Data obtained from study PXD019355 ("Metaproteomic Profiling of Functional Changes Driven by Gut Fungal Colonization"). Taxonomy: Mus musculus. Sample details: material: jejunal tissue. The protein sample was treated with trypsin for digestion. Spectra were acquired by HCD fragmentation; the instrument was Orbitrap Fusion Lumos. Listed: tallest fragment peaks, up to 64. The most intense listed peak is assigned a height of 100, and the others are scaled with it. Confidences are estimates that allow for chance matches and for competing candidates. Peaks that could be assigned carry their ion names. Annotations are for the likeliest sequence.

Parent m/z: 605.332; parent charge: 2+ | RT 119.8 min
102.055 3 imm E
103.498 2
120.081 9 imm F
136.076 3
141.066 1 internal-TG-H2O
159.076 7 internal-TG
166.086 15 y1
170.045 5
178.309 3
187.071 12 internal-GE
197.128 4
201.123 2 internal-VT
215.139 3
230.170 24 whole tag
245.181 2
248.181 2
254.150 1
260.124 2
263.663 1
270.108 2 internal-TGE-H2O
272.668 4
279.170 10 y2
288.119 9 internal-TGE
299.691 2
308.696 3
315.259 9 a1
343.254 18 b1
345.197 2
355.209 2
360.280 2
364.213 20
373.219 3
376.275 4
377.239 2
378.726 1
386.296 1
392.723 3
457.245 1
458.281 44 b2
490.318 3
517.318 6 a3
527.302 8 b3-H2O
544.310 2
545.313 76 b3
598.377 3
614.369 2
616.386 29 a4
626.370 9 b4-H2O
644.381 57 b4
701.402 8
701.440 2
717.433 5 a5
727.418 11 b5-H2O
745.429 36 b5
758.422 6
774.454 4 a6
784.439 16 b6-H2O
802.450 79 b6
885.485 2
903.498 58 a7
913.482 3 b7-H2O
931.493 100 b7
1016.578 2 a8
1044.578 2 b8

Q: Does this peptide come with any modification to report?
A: Yes, it has a TMT 6/10/11-plex tag on the N-terminus.

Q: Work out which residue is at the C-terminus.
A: F (phenylalanine).

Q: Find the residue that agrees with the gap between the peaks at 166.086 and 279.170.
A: The observed gap, 113.084, agrees with the residue mass of leucine or isoleucine (L/I), 113.084.

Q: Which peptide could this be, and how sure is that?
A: [+229.1629]-IDSVTGEIF
Confidence: secure, 99%

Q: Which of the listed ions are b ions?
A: b1, b2, b3, b4, b5, b6, b7 and b8.

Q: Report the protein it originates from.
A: Cadherin-17 (Cdh17, Q9R100), residues 611 to 619.

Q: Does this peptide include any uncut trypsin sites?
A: It has none.

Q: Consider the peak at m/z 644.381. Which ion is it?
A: At m/z 644.381 the ion is b4, which denotes the first 4 residues (IDSV), charge 1+.